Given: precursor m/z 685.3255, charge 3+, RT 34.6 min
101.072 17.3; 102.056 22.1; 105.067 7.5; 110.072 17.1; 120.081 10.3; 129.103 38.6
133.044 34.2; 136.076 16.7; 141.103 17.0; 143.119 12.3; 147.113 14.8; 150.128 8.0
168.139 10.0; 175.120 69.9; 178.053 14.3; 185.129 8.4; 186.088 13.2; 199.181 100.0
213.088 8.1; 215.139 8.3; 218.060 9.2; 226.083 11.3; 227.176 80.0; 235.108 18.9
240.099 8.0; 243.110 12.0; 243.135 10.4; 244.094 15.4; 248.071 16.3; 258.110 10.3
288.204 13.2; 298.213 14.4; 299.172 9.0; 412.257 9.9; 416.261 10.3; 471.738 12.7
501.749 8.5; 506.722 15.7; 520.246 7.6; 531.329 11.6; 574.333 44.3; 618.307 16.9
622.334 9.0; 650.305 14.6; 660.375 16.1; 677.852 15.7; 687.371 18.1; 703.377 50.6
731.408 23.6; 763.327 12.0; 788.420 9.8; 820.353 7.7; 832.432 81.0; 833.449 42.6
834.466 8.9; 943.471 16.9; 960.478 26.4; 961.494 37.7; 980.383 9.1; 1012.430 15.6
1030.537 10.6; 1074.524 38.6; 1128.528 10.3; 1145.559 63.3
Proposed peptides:
#1 KM(+15.99)E(+57.02)DSVGC(+57.02)LETAEEVKR (low)
#2 KM(+15.99)ED(+57.02)SVGC(+57.02)LETAEEVKR (very low)
Neutral mass: 2052.955 Da
Identified fragments, assuming the first: 175.120 = y1, 531.329 = y4, 660.375 = y5, 731.408 = y6, 961.494 = y8, 763.327 = b6, 820.353 = b7, 980.383 = b8, 943.471 = y8-H2O, 102.056 = immonium E, 133.044 = immonium C(cam)

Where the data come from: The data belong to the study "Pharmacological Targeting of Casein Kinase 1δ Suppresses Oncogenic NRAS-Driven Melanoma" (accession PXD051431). The sample comes from Homo sapiens. The study asks how oncogenic NRAS Q61 mutants are stabilised in melanoma and identifies CK1δ and the deubiquitinase USP46 as regulators. Tandem affinity purification coupled to mass spectrometry was used to find interactors of FLAG-S-tagged NRAS Q61R and USP46, compared with an empty vector control, in melanoma cells. Conditions of this sample: strain: SK-MEL-103; material: cells; treatment: bait: FLAG-S-NRAS Q61R; extract: tandem affinity purification (anti-FLAG then S-protein). Digested with trypsin. Fragment spectra were generated by HCD and measured on Q Exactive.